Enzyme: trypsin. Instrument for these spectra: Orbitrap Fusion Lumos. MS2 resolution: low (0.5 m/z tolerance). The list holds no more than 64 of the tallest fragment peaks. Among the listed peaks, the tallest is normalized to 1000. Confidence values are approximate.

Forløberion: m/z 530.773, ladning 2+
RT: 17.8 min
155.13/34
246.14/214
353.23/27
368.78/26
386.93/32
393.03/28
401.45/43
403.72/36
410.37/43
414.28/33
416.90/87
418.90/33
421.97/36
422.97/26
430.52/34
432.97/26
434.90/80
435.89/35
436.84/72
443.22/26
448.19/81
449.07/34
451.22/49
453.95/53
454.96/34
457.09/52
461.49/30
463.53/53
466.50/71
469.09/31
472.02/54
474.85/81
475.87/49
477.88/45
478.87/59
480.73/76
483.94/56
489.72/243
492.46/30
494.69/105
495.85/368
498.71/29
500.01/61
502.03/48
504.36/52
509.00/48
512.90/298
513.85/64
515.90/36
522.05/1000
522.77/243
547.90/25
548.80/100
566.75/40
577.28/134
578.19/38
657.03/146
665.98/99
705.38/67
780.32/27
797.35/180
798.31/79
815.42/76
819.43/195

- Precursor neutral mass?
  The m/z less the proton mass (1.00728), all multiplied by 2, is 1059.531 Da.

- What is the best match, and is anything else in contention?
  QLNKESDAR
How sure: 0.99
Alternative assignments: none

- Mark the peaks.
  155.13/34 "unassigned"
246.14/214 "y_2"
353.23/27 "unassigned"
368.78/26 "unassigned"
386.93/32 "unassigned"
393.03/28 "unassigned"
401.45/43 "unassigned"
403.72/36 "unassigned"
410.37/43 "unassigned"
414.28/33 "unassigned"
416.90/87 "unassigned"
418.90/33 "unassigned"
421.97/36 "unassigned"
422.97/26 "unassigned"
430.52/34 "unassigned"
432.97/26 "unassigned"
434.90/80 "unassigned"
435.89/35 "unassigned"
436.84/72 "unassigned"
443.22/26 "unassigned"
448.19/81 "y_4"
449.07/34 "unassigned"
451.22/49 "unassigned"
453.95/53 "unassigned"
454.96/34 "unassigned"
457.09/52 "unassigned"
461.49/30 "unassigned"
463.53/53 "unassigned"
466.50/71 "unassigned"
469.09/31 "unassigned"
472.02/54 "unassigned"
474.85/81 "unassigned"
475.87/49 "unassigned"
477.88/45 "unassigned"
478.87/59 "unassigned"
480.73/76 "unassigned"
483.94/56 "unassigned"
489.72/243 "unassigned"
492.46/30 "unassigned"
494.69/105 "unassigned"
495.85/368 "unassigned"
498.71/29 "unassigned"
500.01/61 "unassigned"
502.03/48 "unassigned"
504.36/52 "unassigned"
509.00/48 "unassigned"
512.90/298 "unassigned"
513.85/64 "unassigned"
515.90/36 "unassigned"
522.05/1000 "p-H2O^2"
522.77/243 "unassigned"
547.90/25 "unassigned"
548.80/100 "unassigned"
566.75/40 "unassigned"
577.28/134 "y_5"
578.19/38 "y_5+i"
657.03/146 "unassigned"
665.98/99 "unassigned"
705.38/67 "y_6"
780.32/27 "unassigned"
797.35/180 "b_7-H2O"
798.31/79 "unassigned"
815.42/76 "b_7"
819.43/195 "y_7"

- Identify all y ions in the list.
  y2, y4, y5, y6 and y7.

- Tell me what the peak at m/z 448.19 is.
  The signal at m/z 448.19 is annotated y_4: the last 4 residues (SDAR), charge 1+.

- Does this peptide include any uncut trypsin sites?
  Total missed: 1 (after K4).

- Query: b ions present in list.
  b7.